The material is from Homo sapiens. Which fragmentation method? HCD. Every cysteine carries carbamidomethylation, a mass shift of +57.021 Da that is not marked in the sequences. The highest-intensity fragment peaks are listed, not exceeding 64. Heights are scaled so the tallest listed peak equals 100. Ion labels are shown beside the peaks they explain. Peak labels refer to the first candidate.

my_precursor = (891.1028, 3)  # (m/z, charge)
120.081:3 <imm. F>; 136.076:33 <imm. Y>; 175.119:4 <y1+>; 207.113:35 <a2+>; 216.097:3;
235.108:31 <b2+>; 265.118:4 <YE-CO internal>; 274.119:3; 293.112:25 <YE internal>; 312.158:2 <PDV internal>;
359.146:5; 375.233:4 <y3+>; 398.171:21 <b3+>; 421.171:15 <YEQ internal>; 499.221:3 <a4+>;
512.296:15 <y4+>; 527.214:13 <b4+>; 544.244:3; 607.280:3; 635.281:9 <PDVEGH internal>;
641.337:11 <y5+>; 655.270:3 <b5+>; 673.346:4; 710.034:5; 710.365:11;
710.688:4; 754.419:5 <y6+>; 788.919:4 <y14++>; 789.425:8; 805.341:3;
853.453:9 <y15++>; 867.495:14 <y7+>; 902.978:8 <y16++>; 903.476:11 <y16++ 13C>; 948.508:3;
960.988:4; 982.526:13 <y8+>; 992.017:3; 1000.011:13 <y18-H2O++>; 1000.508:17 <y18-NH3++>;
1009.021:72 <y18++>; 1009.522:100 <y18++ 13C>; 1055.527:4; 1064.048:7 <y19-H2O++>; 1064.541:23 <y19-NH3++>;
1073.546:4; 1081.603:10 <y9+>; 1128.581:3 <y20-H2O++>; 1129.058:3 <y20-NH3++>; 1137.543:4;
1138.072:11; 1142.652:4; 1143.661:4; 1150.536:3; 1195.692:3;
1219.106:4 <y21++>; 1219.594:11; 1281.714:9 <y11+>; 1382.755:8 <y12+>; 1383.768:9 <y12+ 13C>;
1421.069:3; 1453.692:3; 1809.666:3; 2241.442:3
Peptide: SFYEQPDVEGHTSIVDLIEHSIR
Reliability: secure, 99%
Lower-ranked matches: none in contention
Modified residues: none
Elemental formula: C118H179N31O40
Monoisotopic mass: 2670.2926 Da
Precursor error: -2.2 ppm
Intensity explained: 83%
From protein: Suppressor of cytokine signaling 6 (SOCS6, O14544)
Protein positions: 441-463
Precursor neutral mass: 2670.287 Da
Order taken from the database: S1-F2, P6-D7, G10-H11, S13-I14, S21-I22